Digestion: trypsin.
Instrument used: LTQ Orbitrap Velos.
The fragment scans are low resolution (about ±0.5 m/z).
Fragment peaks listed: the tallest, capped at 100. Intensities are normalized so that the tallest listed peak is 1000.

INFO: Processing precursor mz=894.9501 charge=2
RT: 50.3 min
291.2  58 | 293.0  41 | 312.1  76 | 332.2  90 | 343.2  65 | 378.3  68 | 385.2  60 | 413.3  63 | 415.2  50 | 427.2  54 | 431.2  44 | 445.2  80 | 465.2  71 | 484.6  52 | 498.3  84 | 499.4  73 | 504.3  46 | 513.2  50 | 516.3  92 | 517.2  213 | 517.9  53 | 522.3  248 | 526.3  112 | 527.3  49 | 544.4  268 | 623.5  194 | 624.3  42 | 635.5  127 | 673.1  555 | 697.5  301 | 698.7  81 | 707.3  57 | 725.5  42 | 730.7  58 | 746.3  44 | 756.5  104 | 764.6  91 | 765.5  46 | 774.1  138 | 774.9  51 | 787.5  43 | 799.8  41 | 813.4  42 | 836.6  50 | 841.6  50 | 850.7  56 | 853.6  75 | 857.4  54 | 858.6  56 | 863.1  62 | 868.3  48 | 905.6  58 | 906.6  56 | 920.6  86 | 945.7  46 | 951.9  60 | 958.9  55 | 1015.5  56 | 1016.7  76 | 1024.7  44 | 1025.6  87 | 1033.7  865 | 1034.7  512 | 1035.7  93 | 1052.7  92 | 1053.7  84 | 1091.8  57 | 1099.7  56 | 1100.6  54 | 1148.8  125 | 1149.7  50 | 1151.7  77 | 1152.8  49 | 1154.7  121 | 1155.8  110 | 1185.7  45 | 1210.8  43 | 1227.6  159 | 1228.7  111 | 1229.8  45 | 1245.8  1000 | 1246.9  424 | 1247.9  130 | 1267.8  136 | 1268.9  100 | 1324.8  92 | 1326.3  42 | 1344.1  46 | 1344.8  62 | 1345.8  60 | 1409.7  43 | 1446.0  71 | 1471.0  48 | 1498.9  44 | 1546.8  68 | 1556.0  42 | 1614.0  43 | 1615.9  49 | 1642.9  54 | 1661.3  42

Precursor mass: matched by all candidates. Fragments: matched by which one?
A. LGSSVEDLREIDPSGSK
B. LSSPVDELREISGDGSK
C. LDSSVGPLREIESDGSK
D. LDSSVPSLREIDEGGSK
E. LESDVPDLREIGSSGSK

Option E, LESDVPDLREIGSSGSK. Ion types: b and y; matched: 7 for A, 9 for B, 5 for C, 5 for D and 28 for E.

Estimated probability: 99%
Peak labels: {"y3": 291.2, "y4": 378.3, "b4-H2O": 427.2, "b4": 445.2, "y5": 465.2, "a5": 516.3, "y6": 522.3, "b5-H2O": 526.3, "b5-H2O isotope": 527.3, "b5": 544.4, "b6-H2O or y12²⁺": 623.5, "y7": 635.5, "y13²⁺": 673.1, "b13-H2O²⁺": 697.5, "b7": 756.5, "y8": 764.6, "y8 isotope": 765.5, "y15²⁺": 774.1, "y9": 920.6, "y10-NH3": 1016.7, "b9": 1025.6, "y10": 1033.7, "y10 isotope": 1034.7, "y11": 1148.8, "y11 isotope": 1149.7, "b10": 1154.7, "b10 isotope": 1155.8, "y12": 1245.8, "y12 isotope": 1246.9, "b11": 1267.8, "b11 isotope": 1268.9, "b12": 1324.8, "y13": 1344.8, "y13 isotope": 1345.8, "b14": 1498.9, "y15": 1546.8, "b15": 1556.0, "b16": 1642.9}